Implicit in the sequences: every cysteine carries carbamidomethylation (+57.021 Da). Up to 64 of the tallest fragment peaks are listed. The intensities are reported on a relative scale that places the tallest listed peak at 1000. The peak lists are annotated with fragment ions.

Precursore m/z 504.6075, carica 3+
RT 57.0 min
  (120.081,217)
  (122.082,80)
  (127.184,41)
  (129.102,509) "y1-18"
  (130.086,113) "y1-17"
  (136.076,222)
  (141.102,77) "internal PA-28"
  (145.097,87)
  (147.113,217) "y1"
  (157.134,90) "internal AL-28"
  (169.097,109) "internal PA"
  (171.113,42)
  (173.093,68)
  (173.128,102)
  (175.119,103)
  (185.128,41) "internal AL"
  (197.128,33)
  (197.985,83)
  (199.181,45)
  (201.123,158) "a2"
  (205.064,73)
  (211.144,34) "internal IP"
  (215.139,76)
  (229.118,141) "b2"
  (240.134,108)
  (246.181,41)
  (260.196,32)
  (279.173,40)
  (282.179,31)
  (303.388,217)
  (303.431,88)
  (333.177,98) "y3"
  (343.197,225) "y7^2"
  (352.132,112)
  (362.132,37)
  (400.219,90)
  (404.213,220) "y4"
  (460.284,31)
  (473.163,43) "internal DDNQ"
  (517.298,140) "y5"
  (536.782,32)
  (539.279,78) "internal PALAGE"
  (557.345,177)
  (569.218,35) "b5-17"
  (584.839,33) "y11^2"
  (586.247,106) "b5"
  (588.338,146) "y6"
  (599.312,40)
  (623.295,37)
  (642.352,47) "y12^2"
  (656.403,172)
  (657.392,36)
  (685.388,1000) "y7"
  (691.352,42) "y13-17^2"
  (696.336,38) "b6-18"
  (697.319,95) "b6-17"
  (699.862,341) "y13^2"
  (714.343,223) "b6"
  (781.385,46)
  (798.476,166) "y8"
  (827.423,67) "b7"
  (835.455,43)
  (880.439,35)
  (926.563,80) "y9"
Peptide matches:
1) IDDNQKIPALAGEK, 99%
Formula: C65H110N18O23 | Error: +1.0 ppm | Share of listed intensity explained: 63% | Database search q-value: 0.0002 | Source protein: Zinc finger MYND domain-containing protein 10 (zmynd10, A0A2B4RSA5) | Position in protein: 555-568 | Order not fixed by the main ion series: N4-Q5, G12-E13

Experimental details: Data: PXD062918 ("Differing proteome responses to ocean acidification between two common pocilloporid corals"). This one is from Stylophora pistillata. Tissue lysed in 5% SDS buffer with grinding and sonication, reduced (DTT), alkylated (IAA), ethanol-precipitated, digested with trypsin, C18 SPE desalted; label-free LC-MS/MS on Q Exactive HF (P. damicornis) and Orbitrap Fusion Lumos. Peptides were generated by digestion with trypsin. How were the ions fragmented? By HCD.